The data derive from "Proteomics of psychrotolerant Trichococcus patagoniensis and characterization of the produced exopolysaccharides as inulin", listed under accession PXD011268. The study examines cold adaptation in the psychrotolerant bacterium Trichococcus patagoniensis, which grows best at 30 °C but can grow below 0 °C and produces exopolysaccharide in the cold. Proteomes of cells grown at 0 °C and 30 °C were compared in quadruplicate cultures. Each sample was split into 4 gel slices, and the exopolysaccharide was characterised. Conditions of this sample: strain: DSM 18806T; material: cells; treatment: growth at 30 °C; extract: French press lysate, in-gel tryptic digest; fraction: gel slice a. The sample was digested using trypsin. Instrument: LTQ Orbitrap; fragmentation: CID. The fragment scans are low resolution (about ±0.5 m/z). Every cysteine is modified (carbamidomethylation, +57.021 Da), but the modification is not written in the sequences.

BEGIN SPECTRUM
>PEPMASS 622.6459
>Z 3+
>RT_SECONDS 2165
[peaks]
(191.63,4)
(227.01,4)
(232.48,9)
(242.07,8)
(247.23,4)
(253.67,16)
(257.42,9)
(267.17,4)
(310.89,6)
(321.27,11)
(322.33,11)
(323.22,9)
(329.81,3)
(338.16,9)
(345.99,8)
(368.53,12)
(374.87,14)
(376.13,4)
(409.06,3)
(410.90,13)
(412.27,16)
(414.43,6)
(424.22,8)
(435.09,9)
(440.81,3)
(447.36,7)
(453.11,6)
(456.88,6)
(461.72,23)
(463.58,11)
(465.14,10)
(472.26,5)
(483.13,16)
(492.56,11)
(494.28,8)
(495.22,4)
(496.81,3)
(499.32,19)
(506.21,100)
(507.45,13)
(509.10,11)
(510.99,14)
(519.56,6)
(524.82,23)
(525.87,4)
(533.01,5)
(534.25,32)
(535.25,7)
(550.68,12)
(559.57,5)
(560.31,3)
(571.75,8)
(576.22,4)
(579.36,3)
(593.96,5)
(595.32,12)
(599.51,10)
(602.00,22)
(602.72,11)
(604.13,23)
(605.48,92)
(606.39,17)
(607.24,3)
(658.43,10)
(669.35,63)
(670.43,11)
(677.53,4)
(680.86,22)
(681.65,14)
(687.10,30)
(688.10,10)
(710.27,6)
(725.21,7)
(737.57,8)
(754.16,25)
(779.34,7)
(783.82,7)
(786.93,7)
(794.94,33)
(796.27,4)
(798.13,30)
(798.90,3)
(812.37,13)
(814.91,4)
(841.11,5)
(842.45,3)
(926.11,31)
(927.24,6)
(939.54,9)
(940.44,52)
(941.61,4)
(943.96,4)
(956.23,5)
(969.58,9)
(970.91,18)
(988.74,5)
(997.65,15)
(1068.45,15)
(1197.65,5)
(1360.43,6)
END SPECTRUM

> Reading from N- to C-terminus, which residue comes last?
Arginine (R).

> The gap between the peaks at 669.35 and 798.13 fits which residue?
The residue mass of glutamate (E) is 129.04, which matches the gap of 128.78.

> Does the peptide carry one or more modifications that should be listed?
Yes. What should be reported: oxidation on M1 and oxidation on M15.

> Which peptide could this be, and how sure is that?
  M[Oxidation]LIAELPGVGAEYPM[Oxidation]SR - secure, 99%

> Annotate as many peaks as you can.
253.67 is y4^2, 409.06 is y3, 412.27 is b8-H2O^2, 435.09 is y7^2, 461.72 is b9-H2O^2, 463.58 is y8^2, 499.32 is b10^2, 506.21 is y4, 599.51 is b12^2, 669.35 is y5, 670.43 is y5 isotope, 680.86 is b13^2, 687.10 is b6, 688.10 is b6 isotope, 798.13 is y6, 926.11 is y8, 927.24 is y8 isotope, 940.44 is b9, 941.61 is b9 isotope, 1068.45 is b11, 1197.65 is b12

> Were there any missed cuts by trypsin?
No site was missed.